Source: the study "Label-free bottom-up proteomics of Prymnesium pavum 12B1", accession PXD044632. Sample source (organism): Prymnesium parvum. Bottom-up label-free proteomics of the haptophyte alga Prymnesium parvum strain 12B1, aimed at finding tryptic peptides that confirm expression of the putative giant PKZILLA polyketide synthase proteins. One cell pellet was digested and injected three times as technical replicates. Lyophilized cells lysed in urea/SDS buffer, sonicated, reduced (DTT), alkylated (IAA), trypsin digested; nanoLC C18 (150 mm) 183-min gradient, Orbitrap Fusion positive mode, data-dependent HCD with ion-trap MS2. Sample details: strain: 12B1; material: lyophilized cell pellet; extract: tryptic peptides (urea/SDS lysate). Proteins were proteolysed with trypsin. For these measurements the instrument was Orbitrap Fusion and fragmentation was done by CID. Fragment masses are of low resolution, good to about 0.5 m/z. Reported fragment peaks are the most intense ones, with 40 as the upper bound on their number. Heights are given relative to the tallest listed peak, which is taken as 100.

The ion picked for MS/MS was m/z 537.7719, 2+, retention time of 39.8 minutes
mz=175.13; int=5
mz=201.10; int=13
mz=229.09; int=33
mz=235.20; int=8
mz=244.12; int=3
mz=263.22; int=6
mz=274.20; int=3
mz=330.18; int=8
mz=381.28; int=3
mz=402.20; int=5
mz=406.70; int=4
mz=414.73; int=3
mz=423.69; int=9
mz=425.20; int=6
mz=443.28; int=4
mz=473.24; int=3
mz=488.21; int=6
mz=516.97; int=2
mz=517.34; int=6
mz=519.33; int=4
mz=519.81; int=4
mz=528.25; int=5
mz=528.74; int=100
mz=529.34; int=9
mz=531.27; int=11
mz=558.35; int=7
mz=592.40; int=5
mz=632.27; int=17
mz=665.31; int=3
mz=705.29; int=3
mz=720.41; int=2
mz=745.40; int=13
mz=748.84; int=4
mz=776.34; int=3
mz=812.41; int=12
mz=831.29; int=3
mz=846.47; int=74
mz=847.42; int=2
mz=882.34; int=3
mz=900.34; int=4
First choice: VETLDDQVR - 99%
Chemical formula: C44H75N13O18
Monoisotopic mass: 1073.5353 Da
Mass error: -5.6 ppm
Bond coverage: 8 of 8
Protein: Ion transport domain-containing protein (AB1Y20_016059, A0AB34JZJ7)
Taxon: Prymnesium parvum
Order taken from the database: none
Peak annotations:
mz=175.13; int=5; assignment=y1
mz=201.10; int=13; assignment=a2
mz=229.09; int=33; assignment=b2
mz=235.20; int=8; assignment=unassigned
mz=244.12; int=3; assignment=unassigned
mz=263.22; int=6; assignment=unassigned
mz=274.20; int=3; assignment=y2
mz=330.18; int=8; assignment=b3
mz=381.28; int=3; assignment=unassigned
mz=402.20; int=5; assignment=y3
mz=406.70; int=4; assignment=unassigned
mz=414.73; int=3; assignment=unassigned
mz=423.69; int=9; assignment=y7++
mz=425.20; int=6; assignment=b4-H2O
mz=443.28; int=4; assignment=b4
mz=473.24; int=3; assignment=unassigned
mz=488.21; int=6; assignment=y8++
mz=516.97; int=2; assignment=unassigned
mz=517.34; int=6; assignment=y4
mz=519.33; int=4; assignment=unassigned
mz=519.81; int=4; assignment=unassigned
mz=528.25; int=5; assignment=unassigned
mz=528.74; int=100; assignment=parent-H2O++
mz=529.34; int=9; assignment=unassigned
mz=531.27; int=11; assignment=unassigned
mz=558.35; int=7; assignment=b5
mz=592.40; int=5; assignment=unassigned
mz=632.27; int=17; assignment=y5
mz=665.31; int=3; assignment=unassigned
mz=705.29; int=3; assignment=unassigned
mz=720.41; int=2; assignment=unassigned
mz=745.40; int=13; assignment=y6
mz=748.84; int=4; assignment=unassigned
mz=776.34; int=3; assignment=unassigned
mz=812.41; int=12; assignment=unassigned
mz=831.29; int=3; assignment=unassigned
mz=846.47; int=74; assignment=y7
mz=847.42; int=2; assignment=y7 M+1
mz=882.34; int=3; assignment=b8-H2O
mz=900.34; int=4; assignment=b8